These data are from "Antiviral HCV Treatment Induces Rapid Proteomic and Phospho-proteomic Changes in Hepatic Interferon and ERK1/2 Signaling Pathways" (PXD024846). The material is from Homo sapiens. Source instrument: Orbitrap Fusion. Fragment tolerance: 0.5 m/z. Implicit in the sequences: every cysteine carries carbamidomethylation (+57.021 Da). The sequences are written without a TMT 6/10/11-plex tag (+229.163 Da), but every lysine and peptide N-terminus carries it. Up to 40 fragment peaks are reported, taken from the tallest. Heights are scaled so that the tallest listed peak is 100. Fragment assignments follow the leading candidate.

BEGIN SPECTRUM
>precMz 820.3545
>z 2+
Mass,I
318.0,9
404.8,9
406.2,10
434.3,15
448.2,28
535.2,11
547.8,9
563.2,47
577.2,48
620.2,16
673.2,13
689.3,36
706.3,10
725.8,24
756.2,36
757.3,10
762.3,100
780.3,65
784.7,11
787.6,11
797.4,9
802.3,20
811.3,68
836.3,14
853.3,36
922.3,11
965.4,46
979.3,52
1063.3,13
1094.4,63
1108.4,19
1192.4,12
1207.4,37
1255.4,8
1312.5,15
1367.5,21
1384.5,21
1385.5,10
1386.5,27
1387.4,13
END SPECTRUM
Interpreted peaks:
mz,ion
318.0,y2-NH3
406.2,a2
434.3,b2
448.2,y3
535.2,a3
563.2,b3
577.2,y4
620.2,b4
689.3,b5-H3PO4
706.3,y5
811.3,precursor-H2O++
836.3,b6-H3PO4 or y6-NH3
853.3,y6
922.3,y7-H3PO4
965.4,b7-H3PO4
979.3,y8-H3PO4
1063.3,b7
1094.4,b8-H3PO4
1108.4,y9-H3PO4
1192.4,b8
1207.4,b9-H3PO4
1255.4,y10-H3PO4
1367.5,b10-H3PO4
Putative IDs:
1) GFEGS[Phospho]FEELCR [secure]
Chemical formula: C65[13C]4H104N16[15N]O25PS; Calculated monoisotopic mass: 1638.6952 Da; Bond coverage: 7 of 10; Protein's organism: Homo sapiens